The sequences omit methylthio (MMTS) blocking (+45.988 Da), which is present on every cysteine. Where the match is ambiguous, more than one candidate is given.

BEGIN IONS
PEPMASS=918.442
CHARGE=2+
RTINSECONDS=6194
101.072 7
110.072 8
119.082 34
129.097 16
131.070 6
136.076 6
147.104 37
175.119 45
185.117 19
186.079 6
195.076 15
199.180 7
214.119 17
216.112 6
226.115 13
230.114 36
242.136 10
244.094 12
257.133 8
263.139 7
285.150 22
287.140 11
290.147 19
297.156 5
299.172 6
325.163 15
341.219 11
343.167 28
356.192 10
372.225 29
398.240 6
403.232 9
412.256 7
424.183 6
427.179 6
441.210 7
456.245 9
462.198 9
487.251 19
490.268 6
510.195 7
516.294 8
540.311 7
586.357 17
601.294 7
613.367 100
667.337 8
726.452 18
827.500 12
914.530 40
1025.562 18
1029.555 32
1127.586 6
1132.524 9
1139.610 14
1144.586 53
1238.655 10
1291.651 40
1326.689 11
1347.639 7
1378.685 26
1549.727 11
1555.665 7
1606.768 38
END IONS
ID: TQGGNSFDDSTLPLIDR, 99%
Molecular formula: C77H122N22O30
Monoisotopic mass: 1834.8697 Da
Share of listed intensity explained: 45%
Bond coverage: 12 of 16
Protein's organism: Gallus gallus
Order not fixed by the main ion series: T1-Q2, G3-N5, P13-L14
Assigned peaks: {"613.367": "y5+", "1144.586": "y10+", "175.119": "y1+", "1291.651": "y11+", "914.530": "y8+", "1606.768": "y15+", "230.114": "b2+", "1029.555": "y9+", "1378.685": "y12+", "290.147": "y2+", "726.452": "y6+", "827.500": "y7+", "403.232": "y3+", "101.072": "Imm-Q"}

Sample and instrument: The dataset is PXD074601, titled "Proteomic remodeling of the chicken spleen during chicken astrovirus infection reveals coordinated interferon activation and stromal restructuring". Species of origin: Gallus gallus. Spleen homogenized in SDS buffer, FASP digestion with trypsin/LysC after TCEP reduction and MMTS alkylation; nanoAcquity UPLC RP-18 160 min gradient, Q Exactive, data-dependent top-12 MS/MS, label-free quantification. Experimental condition: strain: specific-pathogen-free White Leghorn; material: spleen; time: 4 days post-infection. The enzyme used for digestion was trypsin. The mass spectrometer was Q Exactive.